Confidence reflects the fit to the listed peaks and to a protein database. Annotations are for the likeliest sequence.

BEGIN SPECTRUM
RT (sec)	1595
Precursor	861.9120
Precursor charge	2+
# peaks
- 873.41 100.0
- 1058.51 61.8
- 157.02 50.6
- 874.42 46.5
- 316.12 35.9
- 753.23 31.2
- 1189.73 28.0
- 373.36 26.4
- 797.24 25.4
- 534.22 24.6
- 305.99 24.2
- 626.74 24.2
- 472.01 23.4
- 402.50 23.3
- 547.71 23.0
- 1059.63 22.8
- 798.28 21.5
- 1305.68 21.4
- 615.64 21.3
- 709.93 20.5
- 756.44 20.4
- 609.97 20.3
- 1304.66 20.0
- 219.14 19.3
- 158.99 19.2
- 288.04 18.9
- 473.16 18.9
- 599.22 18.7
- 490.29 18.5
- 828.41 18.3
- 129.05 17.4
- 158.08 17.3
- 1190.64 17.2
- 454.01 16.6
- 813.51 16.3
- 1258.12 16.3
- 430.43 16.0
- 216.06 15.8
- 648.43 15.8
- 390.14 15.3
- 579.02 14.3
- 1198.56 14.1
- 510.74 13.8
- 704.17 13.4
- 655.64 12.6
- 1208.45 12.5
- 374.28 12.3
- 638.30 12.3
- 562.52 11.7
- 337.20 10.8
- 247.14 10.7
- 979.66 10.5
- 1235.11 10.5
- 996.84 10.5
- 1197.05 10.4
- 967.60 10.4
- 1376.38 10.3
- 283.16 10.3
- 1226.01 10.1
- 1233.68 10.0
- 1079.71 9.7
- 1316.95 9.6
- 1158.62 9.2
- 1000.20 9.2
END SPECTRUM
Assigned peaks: 129.05 is y1-H2O; 219.14 is b2; 288.04 is b3-H2O; 305.99 is b3; 490.29 is y4; 534.22 is b5; 704.17 is b7-H2O; 753.23 is y14++; 873.41 is y8; 874.42 is y8 M+1; 1058.51 is y10; 1059.63 is y10 M+1; 1189.73 is y11; 1190.64 is y11 M+1; 1233.68 is b12; 1304.66 is y12
Peptide call: SMSLDMGQPSQANTKK
Chance of being right: 90%
Modifications: none
Monoisotopic mass: 1721.8077 Da
Precursor error: +1.0 ppm
Organism: Mus musculus
Residues whose order the peaks leave open: S1-M2, G7-Q8, P9-A12, N13-K16

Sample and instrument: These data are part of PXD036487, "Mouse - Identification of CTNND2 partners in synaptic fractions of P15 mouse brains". This one is from Mus musculus. The study seeks binding partners of the synaptic protein CTNND2 (delta-catenin) in developing synapses. Synaptic membrane fractions from postnatal day 15 mouse brains were immunoprecipitated with an anti-CTNND2 antibody or control rabbit IgG, and the bound proteins were identified by LC-MS/MS. The proteins had been digested by trypsin. Instrument: Orbitrap Fusion, HCD. The fragment scans are low resolution (about ±0.5 m/z).